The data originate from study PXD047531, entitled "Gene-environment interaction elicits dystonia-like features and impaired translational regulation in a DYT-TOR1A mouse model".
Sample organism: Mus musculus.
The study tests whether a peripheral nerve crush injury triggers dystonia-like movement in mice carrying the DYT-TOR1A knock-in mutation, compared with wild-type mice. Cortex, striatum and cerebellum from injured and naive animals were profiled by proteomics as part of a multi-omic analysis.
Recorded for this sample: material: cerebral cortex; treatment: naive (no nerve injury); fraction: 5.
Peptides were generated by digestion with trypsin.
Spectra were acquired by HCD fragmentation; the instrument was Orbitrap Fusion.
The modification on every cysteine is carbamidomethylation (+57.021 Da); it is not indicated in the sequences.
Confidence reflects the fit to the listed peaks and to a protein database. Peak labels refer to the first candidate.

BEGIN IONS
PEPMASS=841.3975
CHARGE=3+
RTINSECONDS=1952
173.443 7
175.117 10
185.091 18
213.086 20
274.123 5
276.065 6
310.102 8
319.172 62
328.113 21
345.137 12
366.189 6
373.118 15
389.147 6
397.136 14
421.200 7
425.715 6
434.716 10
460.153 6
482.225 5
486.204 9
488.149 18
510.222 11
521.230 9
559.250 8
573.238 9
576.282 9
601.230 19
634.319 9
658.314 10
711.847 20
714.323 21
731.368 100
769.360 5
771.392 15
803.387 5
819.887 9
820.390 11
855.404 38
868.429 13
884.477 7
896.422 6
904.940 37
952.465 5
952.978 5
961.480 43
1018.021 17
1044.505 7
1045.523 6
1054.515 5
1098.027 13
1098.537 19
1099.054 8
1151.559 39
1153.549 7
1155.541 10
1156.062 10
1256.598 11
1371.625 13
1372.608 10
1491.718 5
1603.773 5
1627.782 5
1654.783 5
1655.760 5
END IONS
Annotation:
- 175.117: y1
- 319.172: y3
- 521.230: y5
- 634.319: y6
- 731.368: y7
- 366.189: y7++
- 868.429: y8
- 434.716: y8++
- 1054.515: y9
- 1151.559: y10
- 576.282: y10++
- 711.847: y12++
- 769.360: y13++
- 819.887: y14++
- 855.404: y15++
- 904.940: y16++
- 961.480: y17++
- 1018.021: y18++
- 1098.027: y19++
- 1155.541: y20++
- 213.086: b2
- 328.113: b3
- 488.149: b4
- 601.230: b5
- 714.323: b6
- 1256.598: b11
- 1371.625: b12
- 1654.783: b14
- 896.422: b15++
- 425.715: y8-H2O++
- 952.465: y17-H2O++
- 952.978: y17-NH3++
- 310.102: b3-H2O
- 185.091: a2
- 460.153: a4
- 573.238: a5
- 274.123: CL internal
- 276.065: DC internal
- 373.118: PDC internal
- 389.147: DCL internal
- 421.200: PWH internal
- 486.204: PDCL internal
- 820.390: y14++ isotope
- 1098.537: y19++ isotope
Sequences that fit:
* DPDCLLVATDRDPWHPLSDGSR [firm, 99%]
Monoisotopic mass: 2521.1656 Da
Precursor error: +2.0 ppm
Share of listed intensity explained: 82%
Bond coverage: 18 of 21
Protein: Chronophin (Pdxp, P60487)
Residues: 164-185
Precursor neutral mass: 2521.171 Da
Order taken from the database: D1-P2, S18-D19, G20-S21